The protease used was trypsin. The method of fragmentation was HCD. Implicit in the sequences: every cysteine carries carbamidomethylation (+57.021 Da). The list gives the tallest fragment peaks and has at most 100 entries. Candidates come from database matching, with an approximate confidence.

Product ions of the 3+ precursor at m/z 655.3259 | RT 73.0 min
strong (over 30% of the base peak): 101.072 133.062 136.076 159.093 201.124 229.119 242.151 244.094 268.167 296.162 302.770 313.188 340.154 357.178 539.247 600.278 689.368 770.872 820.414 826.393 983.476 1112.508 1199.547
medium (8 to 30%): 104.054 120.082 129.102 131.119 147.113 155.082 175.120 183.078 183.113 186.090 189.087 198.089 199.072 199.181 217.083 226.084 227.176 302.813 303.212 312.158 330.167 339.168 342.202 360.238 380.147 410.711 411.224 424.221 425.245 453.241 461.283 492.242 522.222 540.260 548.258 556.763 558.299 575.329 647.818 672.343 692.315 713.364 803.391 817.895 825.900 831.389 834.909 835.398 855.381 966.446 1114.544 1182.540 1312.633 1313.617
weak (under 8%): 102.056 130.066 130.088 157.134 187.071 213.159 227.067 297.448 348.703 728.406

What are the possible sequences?
1. (pyro)-QALQDLLSEYMNNTGRK (confidence 99%)

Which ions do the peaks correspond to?
101.072 [Q immonium]; 102.056 [E immonium]; 104.054 [M immonium]; 129.102 [y1-H2O+]; 130.088 [y1-NH3+]; 136.076 [Y immonium]; 147.113 [y1+]; 155.082 [a2+]; 183.078 [b2+]; 183.113 [internal-LS-H2O]; 189.087 [internal-SE-CO]; 199.072 [internal-SE-H2O]; 199.181 [internal-LL-CO]; 201.124 [internal-LS]; 217.083 [internal-SE]; 227.176 [internal-LL]; 229.119 [internal-DL]; 242.151 [internal-LQ]; 244.094 [internal-QD]; 268.167 [a3+]; 296.162 [b3+]; 303.212 [y2+]; 312.158 [internal-LSE-H2O]; 313.188 [internal-ALQ]; 330.167 [internal-LSE]; 342.202 [internal-DLL]; 357.178 [internal-LQD]; 360.238 [y3+]; 380.147 [internal-SEY]; 410.711 [y7++]; 424.221 [b4+]; 461.283 [y4+]; 492.242 [y8++]; 522.222 [b5-NH3+]; 539.247 [b5+]; 556.763 [y9++]; 558.299 [y5-NH3+]; 575.329 [y5+]; 600.278 [y10++]; 647.818 [y11-H2O++]; 672.343 [y6-NH3+]; 689.368 [y6+]; 713.364 [y12++]; 770.872 [y13++]; 803.391 [y7-NH3+]; 820.414 [y7+]; 825.900 [y14-H2O++]; 826.393 [y14-NH3++]; 834.909 [y14++]; 966.446 [y8-NH3+]; 983.476 [y8+]; 1112.508 [y9+]; 1182.540 [y10-NH3+]; 1199.547 [y10+]; 1312.633 [y11+]

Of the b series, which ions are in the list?
b2, b3, b4 and b5.

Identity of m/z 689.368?
That peak, m/z 689.368, is y6+: the last 6 residues (NNTGRK), charge 1+.